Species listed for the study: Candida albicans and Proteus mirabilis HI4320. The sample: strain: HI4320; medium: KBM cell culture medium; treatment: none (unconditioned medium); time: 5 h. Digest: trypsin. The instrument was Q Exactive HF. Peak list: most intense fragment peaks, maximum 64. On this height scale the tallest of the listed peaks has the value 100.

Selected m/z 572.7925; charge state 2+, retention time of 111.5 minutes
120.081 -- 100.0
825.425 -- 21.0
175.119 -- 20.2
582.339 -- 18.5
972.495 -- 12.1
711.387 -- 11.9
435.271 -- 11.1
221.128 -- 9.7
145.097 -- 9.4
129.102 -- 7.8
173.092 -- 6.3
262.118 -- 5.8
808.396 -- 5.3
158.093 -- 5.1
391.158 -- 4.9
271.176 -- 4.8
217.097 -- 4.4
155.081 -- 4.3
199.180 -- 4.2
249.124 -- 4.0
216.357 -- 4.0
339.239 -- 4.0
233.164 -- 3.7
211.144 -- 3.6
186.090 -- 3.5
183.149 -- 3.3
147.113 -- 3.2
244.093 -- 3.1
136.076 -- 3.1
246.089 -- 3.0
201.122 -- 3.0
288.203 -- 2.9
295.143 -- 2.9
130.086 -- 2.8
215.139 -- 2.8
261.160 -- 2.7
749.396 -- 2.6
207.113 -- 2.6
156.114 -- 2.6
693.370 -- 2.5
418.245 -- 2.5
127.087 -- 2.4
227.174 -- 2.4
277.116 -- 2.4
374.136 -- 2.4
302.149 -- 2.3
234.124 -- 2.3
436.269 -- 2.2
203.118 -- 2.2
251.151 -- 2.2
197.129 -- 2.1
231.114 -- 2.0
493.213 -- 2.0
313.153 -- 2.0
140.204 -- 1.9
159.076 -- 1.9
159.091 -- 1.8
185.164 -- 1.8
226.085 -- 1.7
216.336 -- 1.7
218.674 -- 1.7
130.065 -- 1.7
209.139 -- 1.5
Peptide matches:
1. ATFNEFFIR	secure
Chemical formula: C55H77N13O14
Precursor error: -0.7 ppm
Observed mass: 1143.570 Da
Termini: one end was not made by the enzyme
Order not fixed by the main ion series: A1-T2
Fragment ions: {"120.081": "imm(F)", "825.425": "y6", "175.119": "y1", "582.339": "y4", "972.495": "y7", "711.387": "y5", "435.271": "y3", "221.128": "TF-CO internal", "145.097": "a2", "173.092": "b2", "262.118": "FN internal", "808.396": "y6-NH3", "158.093": "y1-NH3", "391.158": "FNE internal", "271.176": "y2-NH3", "155.081": "b2-H2O", "249.124": "TF internal", "233.164": "FI-CO internal", "244.093": "NE internal", "288.203": "y2", "295.143": "FF internal", "261.160": "FI internal", "693.370": "y5-H2O", "418.245": "y3-NH3", "277.116": "EF internal", "302.149": "b3-H2O", "234.124": "FN-CO internal", "231.114": "TF-H2O internal"}